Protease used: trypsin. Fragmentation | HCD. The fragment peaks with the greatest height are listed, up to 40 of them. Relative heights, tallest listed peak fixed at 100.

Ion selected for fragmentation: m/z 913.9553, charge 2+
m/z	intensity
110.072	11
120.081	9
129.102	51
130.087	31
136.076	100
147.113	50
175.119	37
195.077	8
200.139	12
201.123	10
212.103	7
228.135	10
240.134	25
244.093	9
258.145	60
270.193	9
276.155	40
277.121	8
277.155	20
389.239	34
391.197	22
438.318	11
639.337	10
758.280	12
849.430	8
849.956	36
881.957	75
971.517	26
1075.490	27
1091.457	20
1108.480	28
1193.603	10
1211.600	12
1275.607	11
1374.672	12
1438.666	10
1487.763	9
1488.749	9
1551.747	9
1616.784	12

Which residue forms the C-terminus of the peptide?
K (lysine).

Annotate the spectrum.
147.113 = y1+, 276.155 = y2+, 389.239 = y3+, 639.337 = y5+, 270.193 = b2+, 1075.490 = b9+, 1275.607 = b11+, 1438.666 = b12+, 1551.747 = b13+, 129.102 = y1-H2O+, 130.087 = y1-NH3+, 258.145 = y2-H2O+, 1374.672 = b12-CH4SO+, 1487.763 = b13-CH4SO+, 881.957 = p-CH4SO++, 201.123 = int. LS, 277.155 = int. YL, 136.076 = immonium Y

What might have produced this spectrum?
RLPVM[Oxidation]M[Oxidation]DEALSYLEK, 0.99